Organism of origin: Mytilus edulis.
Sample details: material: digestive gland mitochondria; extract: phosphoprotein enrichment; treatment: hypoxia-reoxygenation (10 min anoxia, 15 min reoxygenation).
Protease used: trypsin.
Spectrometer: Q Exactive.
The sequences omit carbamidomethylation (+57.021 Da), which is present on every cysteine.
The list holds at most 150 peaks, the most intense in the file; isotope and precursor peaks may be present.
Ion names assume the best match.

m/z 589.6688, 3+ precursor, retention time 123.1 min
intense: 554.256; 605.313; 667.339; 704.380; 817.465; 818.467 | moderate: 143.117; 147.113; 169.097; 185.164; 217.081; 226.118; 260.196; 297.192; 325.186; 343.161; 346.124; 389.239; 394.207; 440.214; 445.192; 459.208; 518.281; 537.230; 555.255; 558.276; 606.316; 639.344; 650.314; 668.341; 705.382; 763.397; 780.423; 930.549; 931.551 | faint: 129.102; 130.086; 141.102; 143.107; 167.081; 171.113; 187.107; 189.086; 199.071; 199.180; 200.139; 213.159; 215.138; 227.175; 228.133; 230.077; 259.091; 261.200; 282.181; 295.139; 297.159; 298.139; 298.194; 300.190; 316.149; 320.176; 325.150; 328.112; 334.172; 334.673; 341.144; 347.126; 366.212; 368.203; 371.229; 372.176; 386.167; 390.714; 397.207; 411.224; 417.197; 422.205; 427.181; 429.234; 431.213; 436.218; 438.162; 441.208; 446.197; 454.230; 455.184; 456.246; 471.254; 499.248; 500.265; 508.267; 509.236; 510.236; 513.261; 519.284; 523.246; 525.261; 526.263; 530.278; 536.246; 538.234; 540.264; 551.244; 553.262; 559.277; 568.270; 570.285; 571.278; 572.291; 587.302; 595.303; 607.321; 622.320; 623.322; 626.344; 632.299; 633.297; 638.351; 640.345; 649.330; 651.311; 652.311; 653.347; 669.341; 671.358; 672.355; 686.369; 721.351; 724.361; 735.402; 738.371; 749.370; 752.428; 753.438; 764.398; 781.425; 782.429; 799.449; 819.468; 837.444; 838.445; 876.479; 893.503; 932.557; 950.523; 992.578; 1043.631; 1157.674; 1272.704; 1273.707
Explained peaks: y1 +K (147.113); y2 +I (260.196); y3 +E (389.239); y4 +E (518.281); y5 +S (605.313); y6 +V (704.380); y7 +L (817.465); y8 +I (930.549); y9 +L (1043.631); y10 +N (1157.674); y11 +D (1272.704); b2 +AV (171.113); b8 (724.361); b9 +L (837.444); b10 +I (950.523); y1-H2O (129.102); y1-NH3 (130.086); y3-H2O (371.229); y5-H2O (587.302); y6-H2O (686.369); y7-H2O (799.449); a2 (143.117); internal-PAG (226.118); internal-AGV (228.133); internal-LVS-H2O (282.181); internal-VSE-H2O (298.139); internal-LVS (300.190); internal-VSE (316.149); internal-VPAG (325.186); internal-SEE-H2O (328.112); internal-DNL (343.161); internal-SEE (346.124); internal-EEI (372.176); internal-GVDN (386.167); internal-LVSE (429.234); internal-PAGVD (440.214); internal-VSEE (445.192); internal-DNLI (456.246); internal-SEEI (459.208); internal-PAGVDN (554.256); y2 isotope (261.200); internal-SEE isotope (347.126); internal-VSEE isotope (446.197); y4 isotope (519.284); internal-PAGVDN isotope (555.255); y5 isotope (606.316); y5 2nd isotope (607.321); y6 isotope (705.382); y7 isotope (818.467); y7 2nd isotope (819.468); b9 isotope (838.445); y8 isotope (931.551); y8 2nd isotope (932.557); y11 isotope (1273.707)
Likeliest peptide: AVPAGVDNLILVSEEIK
How sure: 0.99
Matched intensity: 59%
Cleavages seen: 12 of 16
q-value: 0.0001
Taxon: Mytilus edulis
Observed mass: 1765.985 Da